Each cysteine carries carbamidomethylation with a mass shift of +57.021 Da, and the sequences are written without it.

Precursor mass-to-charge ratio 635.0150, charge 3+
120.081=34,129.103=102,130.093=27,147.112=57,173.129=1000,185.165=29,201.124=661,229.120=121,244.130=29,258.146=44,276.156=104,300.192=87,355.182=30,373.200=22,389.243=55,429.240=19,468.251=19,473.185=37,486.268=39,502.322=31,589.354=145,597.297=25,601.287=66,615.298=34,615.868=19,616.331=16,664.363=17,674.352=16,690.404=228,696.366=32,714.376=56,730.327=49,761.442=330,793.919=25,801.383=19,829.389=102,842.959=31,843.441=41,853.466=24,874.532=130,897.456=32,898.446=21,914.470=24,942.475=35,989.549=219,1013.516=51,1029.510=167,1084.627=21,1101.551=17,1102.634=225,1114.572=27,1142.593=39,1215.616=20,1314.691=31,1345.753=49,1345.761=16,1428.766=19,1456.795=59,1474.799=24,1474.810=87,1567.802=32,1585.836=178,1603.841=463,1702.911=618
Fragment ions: 147.11 = y1, 276.16 = y2, 389.24 = y3, 502.32 = y4, 589.35 = y5, 690.40 = y6, 761.44 = y7, 874.53 = y8, 989.55 = y9, 1102.63 = y10, 615.87 = y11++, 1345.76 = y12, 1474.80 = y13, 1603.84 = y14, 1702.91 = y15, 201.12 = b2, 300.19 = b3, 429.24 = b4, 914.47 = b8, 1029.51 = b9, 1142.59 = b10, 1314.69 = b12, 129.10 = y1-H2O, 258.15 = y2-H2O, 486.27 = y9-H2O++, 1084.63 = y10-H2O, 1456.80 = y13-H2O, 1585.84 = y14-H2O, 793.92 = y14-NH3++, 842.96 = y15-H2O++, 843.44 = y15-NH3++, 897.46 = b8-NH3, 173.13 = a2, 229.12 = int. VE, 244.13 = int. DK, 473.19 = int. VEED
Assignment: SLVEEDKLDLATSLIEK, 99%
Mods: none
Formula: C83H143N19O31
Share of listed intensity explained: 85%
Bond coverage: 15 of 16
Precursor neutral mass: 1902.023 Da
Order not fixed by the main ion series: S1-L2

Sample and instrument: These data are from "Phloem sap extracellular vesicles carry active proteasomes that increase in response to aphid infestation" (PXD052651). The sample is from Cucumis melo var. momordica. Sample details: material: phloem sap extracellular vesicles. The digesting enzyme was trypsin. What were the spectra measured on? TripleTOF 5600.